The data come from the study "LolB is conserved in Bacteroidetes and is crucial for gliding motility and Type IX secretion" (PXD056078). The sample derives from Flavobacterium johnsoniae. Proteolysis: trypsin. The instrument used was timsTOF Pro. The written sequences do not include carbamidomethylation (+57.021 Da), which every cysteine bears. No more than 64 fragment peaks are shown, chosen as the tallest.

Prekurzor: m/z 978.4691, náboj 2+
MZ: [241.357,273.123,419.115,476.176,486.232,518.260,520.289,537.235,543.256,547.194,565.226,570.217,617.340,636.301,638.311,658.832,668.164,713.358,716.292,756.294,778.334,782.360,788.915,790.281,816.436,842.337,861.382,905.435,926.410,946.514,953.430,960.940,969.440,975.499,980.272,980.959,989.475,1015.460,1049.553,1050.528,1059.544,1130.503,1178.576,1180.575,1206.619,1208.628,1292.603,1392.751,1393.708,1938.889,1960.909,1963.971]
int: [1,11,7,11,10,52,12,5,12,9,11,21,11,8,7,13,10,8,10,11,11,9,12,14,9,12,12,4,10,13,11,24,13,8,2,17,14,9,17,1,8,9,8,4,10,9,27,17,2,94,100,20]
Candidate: EYSNAVNEQSSNLMTIR [90%]
Modifications: none
Elemental formula: C80H130N24O31S
Calculated mass: 1954.9055 Da
Precursor error: +9.3 ppm
Intensity explained: 17%
Bond coverage: 5 of 16
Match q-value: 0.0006
Measured neutral mass: 1954.924 Da
Peak annotations: [(476.176, "b4-H2O"), (520.289, "y4"), (565.226, "b5"), (638.311, "y11-NH3++"), (778.334, "b7"), (816.436, "y7-H2O"), (905.435, "y16-NH3++"), (969.440, "precursor-H2O++"), (1049.553, "y9"), (1178.576, "y10"), (1292.603, "y11")]